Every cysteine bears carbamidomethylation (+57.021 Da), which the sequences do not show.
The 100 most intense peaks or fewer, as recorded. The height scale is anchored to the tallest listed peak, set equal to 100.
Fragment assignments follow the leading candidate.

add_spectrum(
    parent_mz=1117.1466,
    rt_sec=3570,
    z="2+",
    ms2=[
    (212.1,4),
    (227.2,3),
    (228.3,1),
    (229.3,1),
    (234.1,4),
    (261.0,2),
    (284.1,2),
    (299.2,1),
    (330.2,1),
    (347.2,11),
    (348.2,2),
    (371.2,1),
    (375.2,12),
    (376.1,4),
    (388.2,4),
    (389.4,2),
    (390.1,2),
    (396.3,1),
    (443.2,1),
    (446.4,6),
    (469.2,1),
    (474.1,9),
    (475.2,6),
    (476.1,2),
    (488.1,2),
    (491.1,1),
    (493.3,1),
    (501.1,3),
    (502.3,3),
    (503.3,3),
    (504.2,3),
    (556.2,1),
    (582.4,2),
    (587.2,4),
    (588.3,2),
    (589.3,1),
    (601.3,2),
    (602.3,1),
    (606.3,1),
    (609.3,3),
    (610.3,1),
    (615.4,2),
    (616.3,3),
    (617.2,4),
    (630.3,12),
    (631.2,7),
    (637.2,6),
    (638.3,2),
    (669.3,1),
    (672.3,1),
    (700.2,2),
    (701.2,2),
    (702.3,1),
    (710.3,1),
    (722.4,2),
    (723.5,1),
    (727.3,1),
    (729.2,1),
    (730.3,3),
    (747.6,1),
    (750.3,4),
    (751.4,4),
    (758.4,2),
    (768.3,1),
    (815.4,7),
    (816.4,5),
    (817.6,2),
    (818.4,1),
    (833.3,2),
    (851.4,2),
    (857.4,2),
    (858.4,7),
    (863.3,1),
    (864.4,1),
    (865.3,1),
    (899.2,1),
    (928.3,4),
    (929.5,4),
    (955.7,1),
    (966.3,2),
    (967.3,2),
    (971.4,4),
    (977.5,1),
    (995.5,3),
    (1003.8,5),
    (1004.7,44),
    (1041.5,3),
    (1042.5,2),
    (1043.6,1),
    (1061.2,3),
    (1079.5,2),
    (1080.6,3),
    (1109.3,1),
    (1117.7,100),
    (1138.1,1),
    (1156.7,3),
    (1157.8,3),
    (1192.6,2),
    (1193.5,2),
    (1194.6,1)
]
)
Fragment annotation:
y2+ +SK: 234.1
y3+ +L: 347.2
y4+ +V: 446.4
y6+ +PS: 630.3
y7+ +K: 758.4
y8+ +G: 815.4
y9+ +L: 928.3
y10+ +I: 1041.5
y11+ +D: 1156.7
b2+ +IL: 227.2
b6+: 601.3
b7+ +V: 700.2
b8+ +Y: 863.3
b11+ +LTD: 1192.6
a7+: 672.3
y6+ isotope: 631.2
Peptide: ILPGGYVYLTDILGKPSVLSK 0.99
Monoisotopic mass: 2232.2770 Da
Cleavages seen: 13 of 20
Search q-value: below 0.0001
Organism: Bacillus subtilis
Observed mass: 2232.279 Da
Order not fixed by the main ion series: P3-Y6, L9-T10, P16-S17, S20-K21

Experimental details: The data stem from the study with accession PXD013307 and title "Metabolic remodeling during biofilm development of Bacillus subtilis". The sample was sourced from Bacillus subtilis subsp. subtilis NCIB 3610 = ATCC 6051 = DSM 10. Peptides were produced with trypsin as the protease. Note that fragmentation was by HCD. Expect fragment mass errors of up to 0.5 m/z.